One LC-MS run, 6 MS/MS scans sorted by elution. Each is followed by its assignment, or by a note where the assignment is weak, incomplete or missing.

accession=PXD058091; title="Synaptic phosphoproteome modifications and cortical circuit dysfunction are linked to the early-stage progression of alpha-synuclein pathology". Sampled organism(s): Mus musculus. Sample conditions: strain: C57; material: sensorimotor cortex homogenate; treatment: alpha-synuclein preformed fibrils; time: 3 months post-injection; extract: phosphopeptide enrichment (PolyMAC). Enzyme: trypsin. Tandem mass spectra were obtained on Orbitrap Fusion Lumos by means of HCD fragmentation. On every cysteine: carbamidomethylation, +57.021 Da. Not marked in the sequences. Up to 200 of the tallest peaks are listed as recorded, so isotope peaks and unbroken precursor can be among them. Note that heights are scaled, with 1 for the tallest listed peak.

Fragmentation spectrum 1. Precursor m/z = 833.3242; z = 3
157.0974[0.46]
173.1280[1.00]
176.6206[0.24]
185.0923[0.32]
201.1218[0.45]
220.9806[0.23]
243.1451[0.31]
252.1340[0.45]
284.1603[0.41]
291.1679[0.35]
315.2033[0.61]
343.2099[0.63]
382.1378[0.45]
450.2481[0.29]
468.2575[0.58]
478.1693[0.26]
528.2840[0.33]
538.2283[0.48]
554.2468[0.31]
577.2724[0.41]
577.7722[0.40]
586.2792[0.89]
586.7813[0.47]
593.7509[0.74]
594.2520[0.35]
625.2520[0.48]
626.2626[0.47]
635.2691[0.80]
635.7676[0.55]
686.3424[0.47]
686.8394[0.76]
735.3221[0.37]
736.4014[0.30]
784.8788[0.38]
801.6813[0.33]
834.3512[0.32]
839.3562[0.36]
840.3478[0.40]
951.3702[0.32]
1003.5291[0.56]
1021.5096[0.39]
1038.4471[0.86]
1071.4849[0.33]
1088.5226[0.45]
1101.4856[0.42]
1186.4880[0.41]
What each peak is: y3 at 291.1679, y5 at 538.2283, y8 at 840.3478, y10 at 1038.4471, b2 at 185.0923, b6 at 625.2520, y11-H3PO4^2+ at 554.2468, a2 at 157.0974
Peptide candidates:
* SPTSDHVNGHCTS(ph)PTSQSCSSGK | 0.65
* SPTS(ph)DHVNGHCTSPTSQSCSSGK | 0.05
* S(ph)PTSDHVNGHCTSPTSQSCSSGK | 0.05
* SPTSDHVNGHCT(ph)SPTSQSCSSGK | 0.05
The site of the modification is ambiguous.

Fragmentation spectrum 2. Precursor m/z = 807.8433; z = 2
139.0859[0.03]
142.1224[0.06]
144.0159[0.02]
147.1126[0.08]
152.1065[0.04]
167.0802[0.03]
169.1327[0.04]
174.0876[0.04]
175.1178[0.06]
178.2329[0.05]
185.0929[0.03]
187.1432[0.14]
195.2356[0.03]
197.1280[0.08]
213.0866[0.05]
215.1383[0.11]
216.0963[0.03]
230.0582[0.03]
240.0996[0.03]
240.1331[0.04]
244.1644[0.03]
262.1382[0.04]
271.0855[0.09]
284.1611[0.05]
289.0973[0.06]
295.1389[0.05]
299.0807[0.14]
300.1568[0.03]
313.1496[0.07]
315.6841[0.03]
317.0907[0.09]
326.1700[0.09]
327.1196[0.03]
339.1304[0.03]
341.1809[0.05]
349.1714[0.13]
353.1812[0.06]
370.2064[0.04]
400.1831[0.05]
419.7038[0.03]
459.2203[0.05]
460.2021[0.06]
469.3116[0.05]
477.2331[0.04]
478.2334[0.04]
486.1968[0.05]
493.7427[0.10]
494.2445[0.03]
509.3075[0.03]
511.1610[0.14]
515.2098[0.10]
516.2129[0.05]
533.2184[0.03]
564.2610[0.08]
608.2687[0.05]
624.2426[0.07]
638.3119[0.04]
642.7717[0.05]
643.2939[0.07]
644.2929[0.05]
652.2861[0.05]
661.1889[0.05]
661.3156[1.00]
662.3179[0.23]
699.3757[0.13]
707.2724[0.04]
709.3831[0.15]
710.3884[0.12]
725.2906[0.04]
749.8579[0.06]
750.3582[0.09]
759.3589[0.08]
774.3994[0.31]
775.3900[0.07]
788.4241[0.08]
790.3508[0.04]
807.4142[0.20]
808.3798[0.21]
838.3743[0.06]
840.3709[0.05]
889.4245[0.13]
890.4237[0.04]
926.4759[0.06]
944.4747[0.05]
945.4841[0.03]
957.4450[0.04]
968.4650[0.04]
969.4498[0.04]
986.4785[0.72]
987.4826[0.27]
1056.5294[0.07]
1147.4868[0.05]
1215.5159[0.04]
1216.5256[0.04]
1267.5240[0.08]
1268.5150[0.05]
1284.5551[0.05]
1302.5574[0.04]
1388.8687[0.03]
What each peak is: y1 at 147.1126, y2 at 262.1382, y3 at 349.1714, y4 at 477.2331, y5 at 564.2610, y6 at 661.3156, y7 at 774.3994, y8 at 889.4245, y9 at 986.4785, y9^2+ at 493.7427, b2 at 215.1383, y4-H2O at 459.2203, y4-NH3 at 460.2021, y9-H2O at 968.4650, y9-NH3 at 969.4498, y11-H3PO4^2+ at 608.2687, y12-H3PO4 at 1302.5574, b2-H2O at 197.1280, b3-H2O at 284.1611, a2 at 187.1432, internal-PS-H2O at 167.0802, internal-PS at 185.0929, internal-PD at 213.0866, internal-SQ at 216.0963, internal-PSQ-H2O at 295.1389, internal-PSQ at 313.1496, internal-PDL at 326.1700, internal-PSQS at 400.1831, internal-PSQSD at 515.2098, internal-PDLPSQ at 638.3119, y9^2+ M+1 at 494.2445, internal-PSQSD M+1 at 516.2129, y6 M+1 at 662.3179, y8 M+1 at 890.4237, y9 M+1 at 987.4826
Peptide candidates:
* LTSS(ph)CPDLPSQSDK | 0.75
* LTS(ph)SCPDLPSQSDK | 0.20
The site of the modification is ambiguous.

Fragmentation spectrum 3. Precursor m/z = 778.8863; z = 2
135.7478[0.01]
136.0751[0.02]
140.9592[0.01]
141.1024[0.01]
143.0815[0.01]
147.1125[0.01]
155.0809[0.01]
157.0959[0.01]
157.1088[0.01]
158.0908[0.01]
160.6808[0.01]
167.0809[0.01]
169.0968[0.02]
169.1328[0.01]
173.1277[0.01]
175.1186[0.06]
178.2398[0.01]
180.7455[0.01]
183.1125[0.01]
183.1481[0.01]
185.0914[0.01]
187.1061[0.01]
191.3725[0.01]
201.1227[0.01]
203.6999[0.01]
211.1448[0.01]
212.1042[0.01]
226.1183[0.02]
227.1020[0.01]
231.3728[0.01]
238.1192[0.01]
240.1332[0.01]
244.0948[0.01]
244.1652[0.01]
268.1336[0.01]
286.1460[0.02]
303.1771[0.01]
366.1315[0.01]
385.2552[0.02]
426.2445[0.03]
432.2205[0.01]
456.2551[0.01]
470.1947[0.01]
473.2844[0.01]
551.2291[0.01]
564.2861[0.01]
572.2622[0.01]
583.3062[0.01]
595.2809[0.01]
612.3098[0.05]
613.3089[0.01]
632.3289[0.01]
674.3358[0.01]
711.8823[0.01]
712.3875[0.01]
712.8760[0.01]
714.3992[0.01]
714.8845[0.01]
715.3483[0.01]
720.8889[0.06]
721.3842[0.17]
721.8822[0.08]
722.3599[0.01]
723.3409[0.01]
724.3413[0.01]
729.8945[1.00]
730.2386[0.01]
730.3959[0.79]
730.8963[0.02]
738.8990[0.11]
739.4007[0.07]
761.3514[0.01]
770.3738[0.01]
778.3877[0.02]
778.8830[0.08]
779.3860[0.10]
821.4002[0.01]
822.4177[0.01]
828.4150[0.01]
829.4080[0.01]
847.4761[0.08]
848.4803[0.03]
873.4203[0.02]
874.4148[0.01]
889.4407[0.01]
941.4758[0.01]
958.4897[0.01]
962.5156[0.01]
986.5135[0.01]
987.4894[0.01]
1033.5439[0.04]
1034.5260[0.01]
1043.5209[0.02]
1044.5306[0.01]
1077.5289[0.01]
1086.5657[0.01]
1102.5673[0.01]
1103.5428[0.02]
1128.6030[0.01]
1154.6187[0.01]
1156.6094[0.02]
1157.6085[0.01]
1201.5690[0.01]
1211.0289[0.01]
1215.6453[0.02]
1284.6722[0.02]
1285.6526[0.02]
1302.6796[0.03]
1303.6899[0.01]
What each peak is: y1 at 175.1186, y2 at 303.1771, y4 at 473.2844, y7 at 847.4761, y9 at 1033.5439, y1-H2O at 157.1088, y1-NH3 at 158.0908, y4-NH3 at 456.2551, y10-H3PO4 at 1102.5673, y11-H3PO4 at 1215.6453, y12-H3PO4 at 1302.6796, b4-H3PO4 at 426.2445, b6-H3PO4 at 612.3098, b8-H3PO4 at 873.4203, b10-H3PO4 at 1043.5209, b11-H3PO4 at 1156.6094, b12-H3PO4 at 1284.6722, precursor-H3PO4^2+ at 729.8945, precursor-NH3^2+ at 770.3738, precursor^2+ at 778.8830, internal-SL-CO at 173.1277, internal-SL-H2O at 183.1125, internal-SL at 201.1227, internal-NFIG at 432.2205, b6-H3PO4 M+1 at 613.3089, precursor-H3PO4^2+ M+1 at 730.3959, precursor-H3PO4^2+ M+2 at 730.8963, precursor^2+ M+1 at 779.3860, y7 M+1 at 848.4803, b10-H3PO4 M+1 at 1044.5306, b11-H3PO4 M+1 at 1157.6085, y12-H3PO4 M+1 at 1303.6899
Peptide candidates:
* RSLS(ph)ADNFIGIQR | 0.85
* RS(ph)LSADNFIGIQR | 0.10
The site of the modification is ambiguous.
Explained intensity: 68% | Backbone bonds with an ion: 5 of 12

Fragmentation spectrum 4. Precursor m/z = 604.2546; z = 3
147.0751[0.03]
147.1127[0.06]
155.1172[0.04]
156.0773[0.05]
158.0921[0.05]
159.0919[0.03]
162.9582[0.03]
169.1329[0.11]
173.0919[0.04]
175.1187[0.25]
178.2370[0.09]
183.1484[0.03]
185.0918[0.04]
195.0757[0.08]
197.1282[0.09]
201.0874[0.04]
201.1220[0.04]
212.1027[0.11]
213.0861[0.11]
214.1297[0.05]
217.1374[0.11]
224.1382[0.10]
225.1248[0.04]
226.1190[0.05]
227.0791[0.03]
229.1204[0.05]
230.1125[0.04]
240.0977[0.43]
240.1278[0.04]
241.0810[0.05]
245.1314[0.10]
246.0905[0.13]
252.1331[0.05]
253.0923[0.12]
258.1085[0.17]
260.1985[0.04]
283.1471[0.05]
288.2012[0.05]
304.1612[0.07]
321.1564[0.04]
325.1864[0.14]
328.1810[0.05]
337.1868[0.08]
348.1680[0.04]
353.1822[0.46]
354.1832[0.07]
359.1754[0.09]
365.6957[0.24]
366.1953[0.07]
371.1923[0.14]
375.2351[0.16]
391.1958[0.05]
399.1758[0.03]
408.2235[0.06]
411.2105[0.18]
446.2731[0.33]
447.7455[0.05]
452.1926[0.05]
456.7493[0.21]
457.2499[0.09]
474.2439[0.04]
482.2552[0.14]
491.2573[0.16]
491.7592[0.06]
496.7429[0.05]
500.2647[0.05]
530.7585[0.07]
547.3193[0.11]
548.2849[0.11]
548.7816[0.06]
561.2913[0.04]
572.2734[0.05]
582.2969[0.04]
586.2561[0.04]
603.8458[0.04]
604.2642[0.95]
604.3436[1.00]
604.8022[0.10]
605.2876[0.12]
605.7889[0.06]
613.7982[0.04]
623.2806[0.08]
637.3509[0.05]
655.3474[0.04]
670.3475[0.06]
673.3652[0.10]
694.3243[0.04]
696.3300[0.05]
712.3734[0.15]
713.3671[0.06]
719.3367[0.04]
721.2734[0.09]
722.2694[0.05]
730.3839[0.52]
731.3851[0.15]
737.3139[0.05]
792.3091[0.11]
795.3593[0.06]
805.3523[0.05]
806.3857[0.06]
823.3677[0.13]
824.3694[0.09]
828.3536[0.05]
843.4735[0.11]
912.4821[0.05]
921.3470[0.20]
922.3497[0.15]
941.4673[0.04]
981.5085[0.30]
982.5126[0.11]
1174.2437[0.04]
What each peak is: y1 at 175.1187, y2 at 288.2012, y3 at 375.2351, y4 at 446.2731, y5 at 547.3193, y8 at 828.3536, b2 at 258.1085, b3 at 371.1923, y1-NH3 at 158.0921, y7-H3PO4 at 673.3652, y7-H3PO4^2+ at 337.1868, y8-H3PO4 at 730.3839, y8-H3PO4^2+ at 365.6957, y9-H3PO4 at 843.4735, b2-H2O at 240.0977, b2-NH3 at 241.0810, b3-H2O at 353.1822, a2 at 230.1125, internal-LMN at 359.1754, b3-H2O M+1 at 354.1832, y8-H3PO4^2+ M+1 at 366.1953, y8-H3PO4 M+1 at 731.3851
Peptide candidates:
* EQLMNS(ph)SLGS(ph)GTASLR | 0.50
* EQLMNSS(ph)LGS(ph)GTASLR | 0.50
The site of the modification is ambiguous.

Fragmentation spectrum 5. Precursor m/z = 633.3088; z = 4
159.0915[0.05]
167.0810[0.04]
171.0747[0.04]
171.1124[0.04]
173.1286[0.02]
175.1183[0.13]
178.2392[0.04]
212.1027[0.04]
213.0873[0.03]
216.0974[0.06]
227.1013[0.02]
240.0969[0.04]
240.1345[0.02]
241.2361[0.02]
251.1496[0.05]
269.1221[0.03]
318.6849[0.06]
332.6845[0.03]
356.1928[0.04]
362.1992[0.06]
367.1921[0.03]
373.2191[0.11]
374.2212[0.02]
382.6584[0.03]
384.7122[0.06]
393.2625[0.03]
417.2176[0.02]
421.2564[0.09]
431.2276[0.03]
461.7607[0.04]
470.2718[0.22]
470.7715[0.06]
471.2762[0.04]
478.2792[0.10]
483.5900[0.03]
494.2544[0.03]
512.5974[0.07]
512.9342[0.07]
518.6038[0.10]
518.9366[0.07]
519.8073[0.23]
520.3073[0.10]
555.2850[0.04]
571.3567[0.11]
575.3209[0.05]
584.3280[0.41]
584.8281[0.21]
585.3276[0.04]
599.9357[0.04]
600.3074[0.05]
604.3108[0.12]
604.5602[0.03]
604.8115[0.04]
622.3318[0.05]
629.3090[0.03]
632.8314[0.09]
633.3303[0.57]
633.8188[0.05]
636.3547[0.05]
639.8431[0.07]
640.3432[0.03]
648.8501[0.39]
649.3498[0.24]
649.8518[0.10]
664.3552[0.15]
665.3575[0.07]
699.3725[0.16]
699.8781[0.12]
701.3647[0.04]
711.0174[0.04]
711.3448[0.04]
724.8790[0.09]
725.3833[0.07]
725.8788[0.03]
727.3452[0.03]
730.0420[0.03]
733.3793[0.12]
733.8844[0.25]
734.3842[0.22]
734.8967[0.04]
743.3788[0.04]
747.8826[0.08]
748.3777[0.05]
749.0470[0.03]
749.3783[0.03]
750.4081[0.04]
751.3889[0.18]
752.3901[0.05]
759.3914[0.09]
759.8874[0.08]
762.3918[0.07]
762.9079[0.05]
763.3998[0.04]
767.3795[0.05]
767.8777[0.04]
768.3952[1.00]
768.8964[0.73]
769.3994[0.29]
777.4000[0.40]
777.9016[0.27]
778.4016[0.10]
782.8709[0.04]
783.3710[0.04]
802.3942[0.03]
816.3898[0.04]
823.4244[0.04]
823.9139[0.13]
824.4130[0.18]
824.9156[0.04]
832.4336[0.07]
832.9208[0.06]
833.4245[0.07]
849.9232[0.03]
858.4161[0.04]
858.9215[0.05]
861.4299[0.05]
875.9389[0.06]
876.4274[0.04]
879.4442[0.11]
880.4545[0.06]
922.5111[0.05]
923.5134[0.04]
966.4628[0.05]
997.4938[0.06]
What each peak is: y1 at 175.1183, y3 at 373.2191, y5 at 571.3567, y8^2+ at 470.2718, y9^2+ at 519.8073, y10^2+ at 584.3280, y11^2+ at 648.8501, y12^2+ at 699.3725, y13^2+ at 782.8709, b2 at 171.1124, b4 at 421.2564, b5 at 478.2792, b6 at 664.3552, b6^2+ at 332.6845, b7 at 751.3889, b8 at 879.4442, y3-NH3 at 356.1928, y8-NH3 at 922.5111, y8-NH3^2+ at 461.7607, y10-H2O^2+ at 575.3209, y11-H2O^2+ at 639.8431, y13-H3PO4^2+ at 733.8844, y14-H3PO4^2+ at 777.4000, b7-H2O at 733.3793, b7-H2O^2+ at 367.1921, b8-H2O at 861.4299, b8-H2O^2+ at 431.2276, a4 at 393.2625, internal-SQ at 216.0974, internal-LH at 251.1496, internal-LHGW at 494.2544, W immonium at 159.0915, y3 M+1 at 374.2212, y8^2+ M+1 at 470.7715, y8^2+ M+2 at 471.2762, y9^2+ M+1 at 520.3073, y10^2+ M+1 at 584.8281, y10^2+ M+2 at 585.3276, y11-H2O^2+ M+1 at 640.3432, y11^2+ M+1 at 649.3498, y11^2+ M+2 at 649.8518, b6 M+1 at 665.3575, y12^2+ M+1 at 699.8781, y13-H3PO4^2+ M+1 at 734.3842, b7 M+1 at 752.3901, y14-H3PO4^2+ M+1 at 777.9016, y14-H3PO4^2+ M+2 at 778.4016, y13^2+ M+1 at 783.3710, b8 M+1 at 880.4545, y8-NH3 M+1 at 923.5134
Peptide candidates:
* GLLHGWSQSS(ph)TEEVPRDVVPTR | 0.95
Explained intensity: 48% | Backbone bonds with an ion: 15 of 21

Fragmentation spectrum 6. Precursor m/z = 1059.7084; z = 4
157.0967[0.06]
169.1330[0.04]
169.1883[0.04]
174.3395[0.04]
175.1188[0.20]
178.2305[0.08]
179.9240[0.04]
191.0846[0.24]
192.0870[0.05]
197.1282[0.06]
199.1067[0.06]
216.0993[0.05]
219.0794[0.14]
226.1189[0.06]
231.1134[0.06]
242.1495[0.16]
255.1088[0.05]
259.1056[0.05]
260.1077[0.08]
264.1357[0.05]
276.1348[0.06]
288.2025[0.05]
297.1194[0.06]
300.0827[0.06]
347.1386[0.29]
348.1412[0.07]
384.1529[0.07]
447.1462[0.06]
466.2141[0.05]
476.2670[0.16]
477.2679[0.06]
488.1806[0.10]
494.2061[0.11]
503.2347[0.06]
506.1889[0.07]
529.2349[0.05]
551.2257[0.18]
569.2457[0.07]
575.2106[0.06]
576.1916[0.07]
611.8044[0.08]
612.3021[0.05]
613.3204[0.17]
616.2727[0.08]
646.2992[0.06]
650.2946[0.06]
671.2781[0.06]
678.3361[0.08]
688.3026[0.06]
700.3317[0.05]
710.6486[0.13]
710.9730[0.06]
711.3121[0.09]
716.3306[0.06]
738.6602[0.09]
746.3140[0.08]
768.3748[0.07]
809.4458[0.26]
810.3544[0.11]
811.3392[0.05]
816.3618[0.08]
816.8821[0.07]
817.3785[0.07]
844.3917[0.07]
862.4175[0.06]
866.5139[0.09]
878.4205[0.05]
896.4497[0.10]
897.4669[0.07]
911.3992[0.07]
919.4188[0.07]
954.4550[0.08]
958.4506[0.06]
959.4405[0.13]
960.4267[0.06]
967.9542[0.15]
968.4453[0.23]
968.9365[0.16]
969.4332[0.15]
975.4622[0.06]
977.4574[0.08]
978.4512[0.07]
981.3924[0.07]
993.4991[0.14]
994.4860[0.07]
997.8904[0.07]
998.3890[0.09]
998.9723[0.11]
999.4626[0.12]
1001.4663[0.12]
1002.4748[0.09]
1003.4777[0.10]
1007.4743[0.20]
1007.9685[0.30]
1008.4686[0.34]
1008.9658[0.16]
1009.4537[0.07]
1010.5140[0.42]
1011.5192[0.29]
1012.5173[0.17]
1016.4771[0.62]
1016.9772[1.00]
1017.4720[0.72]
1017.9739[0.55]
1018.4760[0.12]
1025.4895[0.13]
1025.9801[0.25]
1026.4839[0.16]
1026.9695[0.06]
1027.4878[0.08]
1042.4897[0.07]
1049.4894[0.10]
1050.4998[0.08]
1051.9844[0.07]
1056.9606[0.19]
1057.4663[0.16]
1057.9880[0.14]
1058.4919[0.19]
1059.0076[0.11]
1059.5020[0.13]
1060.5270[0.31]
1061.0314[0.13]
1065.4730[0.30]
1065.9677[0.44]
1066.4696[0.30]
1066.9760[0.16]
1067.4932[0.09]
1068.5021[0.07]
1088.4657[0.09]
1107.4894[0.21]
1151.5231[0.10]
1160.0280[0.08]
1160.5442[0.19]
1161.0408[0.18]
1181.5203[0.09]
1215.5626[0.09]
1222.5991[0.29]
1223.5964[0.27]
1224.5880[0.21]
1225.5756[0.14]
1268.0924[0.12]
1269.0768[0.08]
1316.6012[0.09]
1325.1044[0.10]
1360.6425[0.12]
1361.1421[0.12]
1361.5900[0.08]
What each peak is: y1 at 175.1188, y2 at 288.2025, y4 at 476.2670, y5 at 613.3204, y7 at 809.4458, y9 at 1010.5140, y11 at 1222.5991, y11^2+ at 611.8044, y19^2+ at 1065.4730, y19^3+ at 710.6486, b2 at 219.0794, b3 at 347.1386, b4 at 494.2061, b9 at 981.3924, y9-NH3 at 993.4991, y17-H3PO4^2+ at 919.4188, y18-H3PO4^2+ at 967.9542, y19-H3PO4^2+ at 1016.4771, y19-NH3^2+ at 1056.9606, y20-NH3^2+ at 1107.4894, a2 at 191.0846, a4 at 466.2141, internal-QFDD at 506.1889, a2 M+1 at 192.0870, b3 M+1 at 348.1412, y4 M+1 at 477.2679, y11^2+ M+1 at 612.3021, y9 M+1 at 1011.5192, y9 M+2 at 1012.5173, y19-H3PO4^2+ M+1 at 1016.9772, y19-H3PO4^2+ M+2 at 1017.4720, y19-H3PO4^2+ M+3 at 1017.9739, y19-NH3^2+ M+1 at 1057.4663, y19^2+ M+1 at 1065.9677, y19^2+ M+2 at 1066.4696, y19^2+ M+3 at 1066.9760, y11 M+1 at 1223.5964
Peptide candidates:
* SMQFDDSIGVLQANS(ph)QGFTPPGMDRSS(ph)PDNSPVHGMLR | 0.30
* SMQFDDSIGVLQANSQGFT(ph)PPGMDRSS(ph)PDNSPVHGMLR | 0.25
* SMQFDDS(ph)IGVLQANSQGFTPPGMDRSS(ph)PDNSPVHGMLR | 0.15
* SMQFDDSIGVLQANS(ph)QGFTPPGMDRS(ph)SPDNSPVHGMLR | 0.05
The site of the modification is ambiguous.